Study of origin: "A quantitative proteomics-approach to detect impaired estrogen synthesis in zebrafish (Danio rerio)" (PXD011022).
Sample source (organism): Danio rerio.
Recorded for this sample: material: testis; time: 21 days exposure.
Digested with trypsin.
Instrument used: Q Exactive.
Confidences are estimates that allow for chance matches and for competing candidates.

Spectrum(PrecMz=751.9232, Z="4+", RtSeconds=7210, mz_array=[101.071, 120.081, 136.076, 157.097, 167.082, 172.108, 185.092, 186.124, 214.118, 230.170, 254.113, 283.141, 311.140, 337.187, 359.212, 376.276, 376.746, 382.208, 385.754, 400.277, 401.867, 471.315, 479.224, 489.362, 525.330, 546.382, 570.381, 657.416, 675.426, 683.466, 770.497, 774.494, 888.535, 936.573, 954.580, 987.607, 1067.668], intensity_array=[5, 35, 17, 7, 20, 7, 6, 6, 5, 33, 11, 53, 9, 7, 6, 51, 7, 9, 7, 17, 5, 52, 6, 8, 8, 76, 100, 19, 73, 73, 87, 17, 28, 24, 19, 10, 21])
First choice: [+229.1629]-VAAVISPSLFYIMNPGQVNVEGLK[+229.1629], probability 99%
Mods: a TMT 6/10/11-plex tag on the N-terminus and a TMT 6/10/11-plex tag on K24
Chemical formula: C133[13C]8H228N30[15N]2O37S
Calculated mass: 3003.6873 Da
Precursor error: -7.8 ppm
Organism: Danio rerio
Measured neutral mass: 3003.664 Da
Stretches of unproven order: V1-A2, P7-S8, F10-Q17
Marked peaks: y1 at 376.276; y2 at 489.362; y3 at 546.382; y4 at 675.426; y5 at 774.494; y6 at 888.535; y7 at 987.607; b2 at 400.277; b3 at 471.315; b4 at 570.381; b5 at 683.466; b6 at 770.497; b8 at 954.580; b9 at 1067.668; y4-H2O at 657.416; b8-H2O at 936.573; internal SP-CO at 157.097; internal SP-H2O at 167.082; internal SP at 185.092; internal VN-CO at 186.124; internal VN at 214.118; internal PGQ at 283.141; internal FY at 311.140; internal PGQV at 382.208; imm Q at 101.071; imm F at 120.081; imm Y at 136.076; tag ion at 230.170